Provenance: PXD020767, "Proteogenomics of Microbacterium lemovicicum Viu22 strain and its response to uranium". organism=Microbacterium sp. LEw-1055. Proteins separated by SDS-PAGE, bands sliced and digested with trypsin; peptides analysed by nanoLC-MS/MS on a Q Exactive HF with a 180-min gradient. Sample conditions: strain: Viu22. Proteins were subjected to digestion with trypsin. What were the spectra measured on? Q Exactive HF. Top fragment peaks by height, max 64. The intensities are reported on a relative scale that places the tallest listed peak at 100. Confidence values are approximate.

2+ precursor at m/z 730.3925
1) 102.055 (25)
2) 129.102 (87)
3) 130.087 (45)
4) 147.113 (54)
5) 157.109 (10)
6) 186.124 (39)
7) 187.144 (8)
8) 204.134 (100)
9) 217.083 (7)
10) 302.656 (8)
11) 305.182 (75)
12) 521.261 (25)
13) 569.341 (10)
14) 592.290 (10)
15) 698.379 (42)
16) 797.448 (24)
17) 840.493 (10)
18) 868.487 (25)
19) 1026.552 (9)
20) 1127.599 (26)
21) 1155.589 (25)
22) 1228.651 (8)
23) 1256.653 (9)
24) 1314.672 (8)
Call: RGELIEVAASETGK 99%
Modified residues: none
Calculated mass: 1458.7678 Da
Share of listed intensity explained: 95%
Bonds covered: 9 of 13
Marked peaks: 102.055 [E immonium] | 129.102 [y1-H2O] | 130.087 [y1-NH3] | 147.113 [y1] | 186.124 [y2-H2O] | 204.134 [y2] | 217.083 [internal SE] | 305.182 [y3] | 521.261 [y5] | 569.341 [b5] | 592.290 [y6] | 698.379 [b6] | 797.448 [b7] | 840.493 [a8] | 868.487 [b8] | 1026.552 [b10] | 1127.599 [a11] | 1155.589 [b11] | 1228.651 [y12-H2O] | 1256.653 [b12]